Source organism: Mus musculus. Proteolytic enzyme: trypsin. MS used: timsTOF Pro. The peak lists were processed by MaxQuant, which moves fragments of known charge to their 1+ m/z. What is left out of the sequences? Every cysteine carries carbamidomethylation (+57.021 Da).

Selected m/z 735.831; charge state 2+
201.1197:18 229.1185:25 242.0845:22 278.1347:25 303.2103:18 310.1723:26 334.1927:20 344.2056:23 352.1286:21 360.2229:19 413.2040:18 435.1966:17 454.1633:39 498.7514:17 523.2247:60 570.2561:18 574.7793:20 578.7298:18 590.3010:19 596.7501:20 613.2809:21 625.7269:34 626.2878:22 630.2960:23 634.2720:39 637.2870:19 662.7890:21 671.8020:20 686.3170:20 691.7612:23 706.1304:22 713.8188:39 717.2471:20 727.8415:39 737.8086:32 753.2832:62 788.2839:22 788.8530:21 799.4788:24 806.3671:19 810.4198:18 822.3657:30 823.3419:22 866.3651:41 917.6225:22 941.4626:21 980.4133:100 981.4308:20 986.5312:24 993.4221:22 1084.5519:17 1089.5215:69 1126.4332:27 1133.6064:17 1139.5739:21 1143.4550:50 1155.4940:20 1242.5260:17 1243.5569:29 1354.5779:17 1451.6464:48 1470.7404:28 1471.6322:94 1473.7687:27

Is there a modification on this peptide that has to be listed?
None to report.

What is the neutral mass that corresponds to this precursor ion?
1469.647 Da, where the mass equals 2 times (m/z − 1.00728).

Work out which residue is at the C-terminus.
Arginine, R.

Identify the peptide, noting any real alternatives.
VEVYNIDDTCSR
Est. probability: 0.99
Runners-up: none close

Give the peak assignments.
a2	201.1197
b2	229.1185
b3-H2O	310.1723
y4	523.2247
y6	753.2832
y7	866.3651
y8	980.4133
y9-NH3	1126.4332
y9	1143.4550
y10	1242.5260
y11-NH3	1354.5779

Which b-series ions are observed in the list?
b2.

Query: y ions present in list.
y4, y6, y7, y8, y9 and y10.

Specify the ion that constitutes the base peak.
The m/z 980.4133 peak is y8, meaning the last 8 residues (NIDDTCSR), charge 1+.